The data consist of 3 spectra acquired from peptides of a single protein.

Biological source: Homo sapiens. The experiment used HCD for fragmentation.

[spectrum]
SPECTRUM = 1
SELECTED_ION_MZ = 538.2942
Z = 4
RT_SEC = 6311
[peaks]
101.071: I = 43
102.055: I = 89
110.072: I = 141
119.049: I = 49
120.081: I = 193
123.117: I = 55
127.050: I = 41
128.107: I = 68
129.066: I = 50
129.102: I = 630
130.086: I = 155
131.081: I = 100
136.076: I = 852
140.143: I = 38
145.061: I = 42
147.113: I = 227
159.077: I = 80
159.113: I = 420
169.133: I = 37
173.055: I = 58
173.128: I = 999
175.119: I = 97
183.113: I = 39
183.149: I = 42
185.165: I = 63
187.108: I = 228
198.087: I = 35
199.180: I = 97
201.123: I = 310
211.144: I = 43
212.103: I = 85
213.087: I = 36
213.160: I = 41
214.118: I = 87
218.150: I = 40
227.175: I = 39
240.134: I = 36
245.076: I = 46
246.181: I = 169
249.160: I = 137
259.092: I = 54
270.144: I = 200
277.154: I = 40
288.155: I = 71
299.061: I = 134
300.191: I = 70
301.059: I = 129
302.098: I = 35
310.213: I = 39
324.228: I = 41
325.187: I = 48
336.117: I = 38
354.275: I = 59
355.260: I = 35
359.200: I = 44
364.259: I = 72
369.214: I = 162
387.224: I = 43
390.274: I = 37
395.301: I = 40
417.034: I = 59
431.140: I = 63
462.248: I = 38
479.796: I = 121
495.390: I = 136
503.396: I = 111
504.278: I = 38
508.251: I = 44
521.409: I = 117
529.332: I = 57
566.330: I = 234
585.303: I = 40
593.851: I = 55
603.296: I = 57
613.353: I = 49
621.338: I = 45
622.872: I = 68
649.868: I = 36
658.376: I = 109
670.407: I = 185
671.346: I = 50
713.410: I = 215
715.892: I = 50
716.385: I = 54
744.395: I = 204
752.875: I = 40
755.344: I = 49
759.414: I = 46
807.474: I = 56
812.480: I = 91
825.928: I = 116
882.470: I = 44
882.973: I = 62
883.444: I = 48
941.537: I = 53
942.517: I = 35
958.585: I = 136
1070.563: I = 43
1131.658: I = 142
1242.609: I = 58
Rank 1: SISVLYGDEEVPRSPFKVK (prob. 99%)
Fragment matches: 102.055 E immonium, 120.081 F immonium, 129.102 y1-H2O, 130.086 y1-NH3, 136.076 Y immonium, 145.061 GD-CO internal, 147.113 y1, 159.113 SV-CO internal, 173.055 GD internal, 173.128 a2, 183.113 b2-H2O, 185.165 VL-CO internal, 187.108 SV internal, 201.123 b2, 213.160 VL internal, 245.076 DE internal, 246.181 y2, 249.160 LY-CO internal, 259.092 EE internal, 270.144 b3-H2O, 277.154 LY internal, 288.155 b3, 300.191 ISV internal, 302.098 GDE internal, 336.117 YGD internal, 369.214 b4-H2O, 387.224 b4, 431.140 GDEE internal, 479.796 y8 2+, 529.332 y9 2+, 593.851 y10 2+, 658.376 y11 2+, 713.410 PRSPFK internal, 715.892 y12 2+, 744.395 y13 2+, 825.928 y14 2+, 882.470 y15 2+, 882.973 y15 2+ 13C, 958.585 y8

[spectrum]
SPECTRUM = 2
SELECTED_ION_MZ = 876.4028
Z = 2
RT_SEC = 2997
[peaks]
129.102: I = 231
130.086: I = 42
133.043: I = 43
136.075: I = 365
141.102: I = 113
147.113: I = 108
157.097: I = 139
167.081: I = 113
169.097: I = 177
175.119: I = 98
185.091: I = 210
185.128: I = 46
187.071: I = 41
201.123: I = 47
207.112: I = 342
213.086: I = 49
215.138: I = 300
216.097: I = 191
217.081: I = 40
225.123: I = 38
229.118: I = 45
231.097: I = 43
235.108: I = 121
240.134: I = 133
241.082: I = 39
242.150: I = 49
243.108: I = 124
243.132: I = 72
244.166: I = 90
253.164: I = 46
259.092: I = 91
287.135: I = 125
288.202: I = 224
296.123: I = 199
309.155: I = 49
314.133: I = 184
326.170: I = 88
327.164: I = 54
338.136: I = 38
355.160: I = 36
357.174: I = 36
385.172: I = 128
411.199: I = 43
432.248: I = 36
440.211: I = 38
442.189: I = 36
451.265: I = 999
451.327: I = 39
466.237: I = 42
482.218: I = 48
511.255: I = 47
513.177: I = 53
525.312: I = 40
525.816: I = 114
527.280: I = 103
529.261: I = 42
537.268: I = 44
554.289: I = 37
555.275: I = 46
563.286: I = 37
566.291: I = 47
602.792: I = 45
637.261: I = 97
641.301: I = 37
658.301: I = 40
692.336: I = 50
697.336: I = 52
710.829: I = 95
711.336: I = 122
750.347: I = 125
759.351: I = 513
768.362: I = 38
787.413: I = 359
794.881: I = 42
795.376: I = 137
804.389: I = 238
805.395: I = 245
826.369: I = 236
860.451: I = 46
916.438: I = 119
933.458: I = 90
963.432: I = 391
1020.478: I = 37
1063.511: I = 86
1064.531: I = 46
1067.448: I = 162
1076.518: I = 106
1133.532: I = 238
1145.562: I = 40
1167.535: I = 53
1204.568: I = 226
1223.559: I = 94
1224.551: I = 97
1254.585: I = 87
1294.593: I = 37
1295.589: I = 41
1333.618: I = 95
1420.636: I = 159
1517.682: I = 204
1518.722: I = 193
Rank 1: YAPSEAGLHEMDIRY (prob. 99%)
Fragment matches: 136.075 Y immonium, 207.112 a2, 235.108 b2, 242.150 AGL internal, 296.123 PSE-H2O internal, 314.133 PSE internal, 385.172 APSE internal, 442.189 PSEAG internal, 451.265 y3, 482.218 y7 2+, 513.177 HEMD internal, 555.275 PSEAGL internal, 566.291 y4, 602.792 y10 2+, 658.301 y11-H2O 2+, 697.336 y5, 710.829 y12 2+, 711.336 y12 2+ 13C, 750.347 y13-H2O 2+, 759.351 y13 2+, 794.881 y14 2+, 826.369 y6, 963.432 y7, 1076.518 y8, 1133.532 y9, 1204.568 y10, 1333.618 y11, 1420.636 y12, 1517.682 y13

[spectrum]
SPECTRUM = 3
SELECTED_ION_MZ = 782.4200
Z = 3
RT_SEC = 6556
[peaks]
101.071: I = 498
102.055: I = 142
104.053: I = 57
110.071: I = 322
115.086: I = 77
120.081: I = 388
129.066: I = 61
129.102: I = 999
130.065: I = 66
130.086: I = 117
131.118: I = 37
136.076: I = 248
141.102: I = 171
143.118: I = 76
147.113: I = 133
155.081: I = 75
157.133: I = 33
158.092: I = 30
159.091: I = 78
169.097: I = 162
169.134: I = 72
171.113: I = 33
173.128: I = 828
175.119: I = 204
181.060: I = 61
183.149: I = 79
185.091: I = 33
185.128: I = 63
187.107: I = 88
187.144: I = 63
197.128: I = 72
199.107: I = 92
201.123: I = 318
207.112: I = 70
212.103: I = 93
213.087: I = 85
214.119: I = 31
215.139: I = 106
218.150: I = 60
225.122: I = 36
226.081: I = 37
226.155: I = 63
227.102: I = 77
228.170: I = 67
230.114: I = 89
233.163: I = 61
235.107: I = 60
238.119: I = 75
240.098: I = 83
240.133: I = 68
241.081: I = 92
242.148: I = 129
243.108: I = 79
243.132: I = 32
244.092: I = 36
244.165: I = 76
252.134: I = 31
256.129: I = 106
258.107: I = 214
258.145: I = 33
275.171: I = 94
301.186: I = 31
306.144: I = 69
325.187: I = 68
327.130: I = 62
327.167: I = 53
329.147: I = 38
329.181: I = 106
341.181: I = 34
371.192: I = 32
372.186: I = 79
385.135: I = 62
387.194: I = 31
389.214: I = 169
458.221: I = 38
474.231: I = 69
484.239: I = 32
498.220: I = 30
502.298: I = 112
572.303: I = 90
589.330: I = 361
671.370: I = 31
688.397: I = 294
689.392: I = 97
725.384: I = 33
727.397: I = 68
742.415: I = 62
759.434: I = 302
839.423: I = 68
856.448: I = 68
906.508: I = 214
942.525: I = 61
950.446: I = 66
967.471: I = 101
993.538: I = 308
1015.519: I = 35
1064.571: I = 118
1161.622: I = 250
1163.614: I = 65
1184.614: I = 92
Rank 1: SLQESGLKVNQPASFAVSLNGAK (prob. 99%)
Fragment matches: 101.071 Q immonium, 102.055 E immonium, 120.081 F immonium, 129.102 y1-H2O, 130.086 y1-NH3, 147.113 y1, 173.128 a2, 201.123 b2, 218.150 y2, 238.119 PAS-H2O internal, 243.108 NGA internal, 256.129 PAS internal, 258.145 y3-NH3, 275.171 y3, 301.186 a3, 306.144 ASF internal, 329.181 b3, 371.192 LQE internal, 372.186 y4-NH3, 389.214 y4, 458.221 b4, 474.231 PASFA internal, 502.298 y5, 572.303 y6-NH3, 589.330 y6, 671.370 y7-NH3, 688.397 y7, 742.415 y8-NH3, 759.434 y8, 906.508 y9, 942.525 b9, 993.538 y10, 1064.571 y11, 1161.622 y12, 1184.614 b11

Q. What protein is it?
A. Filamin-A (FLNA, P21333).